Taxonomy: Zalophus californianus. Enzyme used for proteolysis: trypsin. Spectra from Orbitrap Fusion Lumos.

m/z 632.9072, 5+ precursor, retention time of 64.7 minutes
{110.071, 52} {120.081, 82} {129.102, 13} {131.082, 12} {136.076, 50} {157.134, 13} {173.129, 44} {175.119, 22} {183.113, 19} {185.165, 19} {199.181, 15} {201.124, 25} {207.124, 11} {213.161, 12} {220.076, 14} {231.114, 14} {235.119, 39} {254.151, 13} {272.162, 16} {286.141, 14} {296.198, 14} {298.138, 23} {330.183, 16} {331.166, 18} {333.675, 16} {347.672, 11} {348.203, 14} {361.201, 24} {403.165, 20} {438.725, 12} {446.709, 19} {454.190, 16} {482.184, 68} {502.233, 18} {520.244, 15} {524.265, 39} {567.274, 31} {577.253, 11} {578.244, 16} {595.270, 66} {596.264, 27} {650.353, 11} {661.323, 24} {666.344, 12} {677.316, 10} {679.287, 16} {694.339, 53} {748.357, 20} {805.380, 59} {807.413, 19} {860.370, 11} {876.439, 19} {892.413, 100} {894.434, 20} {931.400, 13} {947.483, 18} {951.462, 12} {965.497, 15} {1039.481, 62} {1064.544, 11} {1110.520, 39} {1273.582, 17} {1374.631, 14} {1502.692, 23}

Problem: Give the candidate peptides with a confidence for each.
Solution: C[Carbamidomethyl]SPHLVLSALLTDNHGATYAFSGSHYWR
Certainty: 0.99

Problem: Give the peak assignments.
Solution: 110.071 [H immonium], 120.081 [F immonium], 136.076 [Y immonium], 173.129 [int LS-CO], 175.119 [y1], 183.113 [int LS-H2O], 185.165 [int LV-CO], 201.124 [int LS], 207.124 [int PH-CO], 213.161 [int LV], 220.076 [a2], 235.119 [int PH], 254.151 [int LSA-H2O], 272.162 [int LSA], 298.138 [b5++], 331.166 [y4++], 347.672 [b6++], 348.203 [int PHL], 361.201 [y2], 438.725 [b8-H2O++], 446.709 [y7++], 454.190 [a4], 482.184 [b4], 520.244 [y8++], 524.265 [y3], 567.274 [a5], 577.253 [b5-H2O], 595.270 [b5], 661.323 [y4], 666.344 [a6], 694.339 [b6], 748.357 [y5], 805.380 [y6], 876.439 [b8-H2O], 892.413 [y7], 947.483 [b9-H2O], 965.497 [b9], 1039.481 [y8], 1110.520 [y9], 1273.582 [y10], 1374.631 [y11], 1502.692 [y13]

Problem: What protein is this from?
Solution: Hemopexin (HPX, A0A6J2C3G1), residues 258 to 285.

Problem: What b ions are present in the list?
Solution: b4, b5, b6 and b9.

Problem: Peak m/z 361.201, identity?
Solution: At m/z 361.201: y2, corresponding to the last 2 residues (WR), charge 1+.

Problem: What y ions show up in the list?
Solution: y1, y2, y3, y4, y5, y6, y7, y8, y9, y10, y11 and y13.